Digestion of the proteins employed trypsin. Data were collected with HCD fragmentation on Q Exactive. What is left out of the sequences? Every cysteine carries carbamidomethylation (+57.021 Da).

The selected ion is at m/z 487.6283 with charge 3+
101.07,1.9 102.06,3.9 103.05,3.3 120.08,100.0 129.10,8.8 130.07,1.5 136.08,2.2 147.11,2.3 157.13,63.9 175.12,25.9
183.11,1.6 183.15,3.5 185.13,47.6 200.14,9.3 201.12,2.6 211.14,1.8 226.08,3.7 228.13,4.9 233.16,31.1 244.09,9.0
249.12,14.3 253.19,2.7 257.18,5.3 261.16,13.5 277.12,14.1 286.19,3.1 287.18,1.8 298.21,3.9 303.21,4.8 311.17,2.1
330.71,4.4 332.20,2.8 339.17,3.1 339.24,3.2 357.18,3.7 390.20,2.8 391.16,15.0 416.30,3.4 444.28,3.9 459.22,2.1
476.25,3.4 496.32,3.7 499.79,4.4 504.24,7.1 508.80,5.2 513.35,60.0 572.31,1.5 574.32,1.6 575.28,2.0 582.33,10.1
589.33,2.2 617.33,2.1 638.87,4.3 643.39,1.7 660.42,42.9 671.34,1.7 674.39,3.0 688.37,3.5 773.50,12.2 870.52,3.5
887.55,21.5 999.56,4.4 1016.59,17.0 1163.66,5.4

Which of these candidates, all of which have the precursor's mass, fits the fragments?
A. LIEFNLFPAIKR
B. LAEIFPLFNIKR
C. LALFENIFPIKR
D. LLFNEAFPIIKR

C, peptide LALFENIFPIKR. b and y ions that find a matching peak: 5 for A, 9 for B, 20 for C and 7 for D.

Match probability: 99%
Fragment assignments: y1 (175.12), y2 (303.21), y3 (416.30), y4 (513.35), y4 2+ (257.18), y5 (660.42), y5 2+ (330.71), y6 (773.50), y7 (887.55), y7 2+ (444.28), y8 (1016.59), y8 2+ (508.80), y9 (1163.66), y9 2+ (582.33), y10 2+ (638.87), y11 2+ (674.39), b2 (185.13), b3 (298.21), b5 (574.32), b6 (688.37), y2-NH3 (286.19), y3-NH3 2+ (200.14), y4-NH3 (496.32), y5-NH3 (643.39), y7-NH3 (870.52), y8-NH3 (999.56), y8-H2O 2+ (499.79), b6-NH3 (671.34), a2 (157.13), internal PI-CO (183.15), internal PI (211.14), internal EN-H2O (226.08), internal NI (228.13), internal LF-CO (233.16), internal EN (244.09), internal FE-CO (249.12), internal LF (261.16), internal FE (277.12), internal ALF (332.20), internal ENI-H2O (339.17), internal PIK (339.24), internal ENI (357.18), internal LFE (390.20), internal FEN (391.16), internal LFEN (504.24), imm(E) (102.06), imm(F) (120.08)